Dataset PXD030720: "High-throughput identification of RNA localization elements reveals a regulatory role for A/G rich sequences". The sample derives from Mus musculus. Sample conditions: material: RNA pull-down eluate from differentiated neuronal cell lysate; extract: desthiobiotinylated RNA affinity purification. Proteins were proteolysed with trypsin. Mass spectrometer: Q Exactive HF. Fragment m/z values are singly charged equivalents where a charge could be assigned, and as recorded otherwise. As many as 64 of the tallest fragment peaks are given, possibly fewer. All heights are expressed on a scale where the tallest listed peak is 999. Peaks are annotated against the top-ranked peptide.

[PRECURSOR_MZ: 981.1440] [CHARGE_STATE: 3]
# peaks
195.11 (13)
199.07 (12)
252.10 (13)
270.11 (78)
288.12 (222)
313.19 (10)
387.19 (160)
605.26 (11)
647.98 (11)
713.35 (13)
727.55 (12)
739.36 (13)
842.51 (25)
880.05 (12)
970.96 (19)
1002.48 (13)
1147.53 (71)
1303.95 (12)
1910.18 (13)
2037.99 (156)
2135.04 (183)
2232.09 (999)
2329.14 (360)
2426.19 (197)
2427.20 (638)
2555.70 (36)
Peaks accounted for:
m/z 1147.53: y14
m/z 970.96: y22^2
m/z 2037.99: y23 +P
m/z 2135.04: y24 +P
m/z 2232.09: y25 +P
m/z 2329.14: y26 +P
m/z 2426.19: y27 +P
m/z 288.12: b3 +(ac)-SSA
m/z 387.19: b4 +V
m/z 199.07: b2-H2O
m/z 270.11: b3-H2O
m/z 195.11: internal PP
m/z 313.19: internal PSK
Candidate peptides:
  (ac)-SSAVEPPPPPPPESAPSKPSAAGAGGSSSGNK [strong]
Elemental formula: C125H197N35O47; Precursor mass error: +0.0 ppm; Explained intensity: 75%; Bonds covered: 9 of 31; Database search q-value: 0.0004; From protein: SWI/SNF-related matrix-associated actin-dependent regulator of chromatin subfamily A member 5 (Smarca5, Q91ZW3); Protein positions: 2-33; Order taken from the database: S1-A3, P11-K18, P19-K32